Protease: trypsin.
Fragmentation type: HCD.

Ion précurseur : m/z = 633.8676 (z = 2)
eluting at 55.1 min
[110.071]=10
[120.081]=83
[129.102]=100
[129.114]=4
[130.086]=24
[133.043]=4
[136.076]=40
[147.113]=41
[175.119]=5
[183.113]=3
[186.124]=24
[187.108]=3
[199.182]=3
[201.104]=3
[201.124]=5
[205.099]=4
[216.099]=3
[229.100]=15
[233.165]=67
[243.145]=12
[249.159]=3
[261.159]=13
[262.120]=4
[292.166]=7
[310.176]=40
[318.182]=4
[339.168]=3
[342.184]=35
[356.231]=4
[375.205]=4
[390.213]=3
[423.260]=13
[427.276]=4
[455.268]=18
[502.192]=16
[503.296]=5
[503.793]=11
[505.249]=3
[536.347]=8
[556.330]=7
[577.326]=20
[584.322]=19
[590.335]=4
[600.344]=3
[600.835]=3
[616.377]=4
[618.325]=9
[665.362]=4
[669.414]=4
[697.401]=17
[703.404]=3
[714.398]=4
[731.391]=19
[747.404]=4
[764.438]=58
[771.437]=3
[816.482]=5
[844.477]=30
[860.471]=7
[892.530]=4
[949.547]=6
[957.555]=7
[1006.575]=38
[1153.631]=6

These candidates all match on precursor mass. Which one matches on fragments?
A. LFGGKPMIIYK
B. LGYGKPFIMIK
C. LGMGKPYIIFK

The answer is A, LFGGKPMIIYK.

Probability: 99%
Fragment annotation: 147.113 (y1) | 310.176 (y2) | 423.260 (y3) | 536.347 (y4) | 764.438 (y6) | 892.530 (y7) | 949.547 (y8) | 1006.575 (y9) | 503.793 (y9++) | 1153.631 (y10) | 577.326 (y10++) | 261.159 (b2) | 318.182 (b3) | 375.205 (b4) | 503.296 (b5) | 600.344 (b6) | 731.391 (b7) | 844.477 (b8) | 957.555 (b9) | 129.102 (y1-H2O) | 130.086 (y1-NH3) | 747.404 (y6-NH3) | 243.145 (b2-H2O) | 292.166 (b6-NH3++) | 233.165 (a2) | 816.482 (a8) | 186.124 (GK internal) | 201.104 (PM-CO internal) | 205.099 (FG internal) | 229.100 (PM internal) | 262.120 (FGG internal) | 342.184 (PMI internal) | 390.213 (FGGK internal) | 455.268 (PMII internal) | 120.081 (imm F) | 136.076 (imm Y)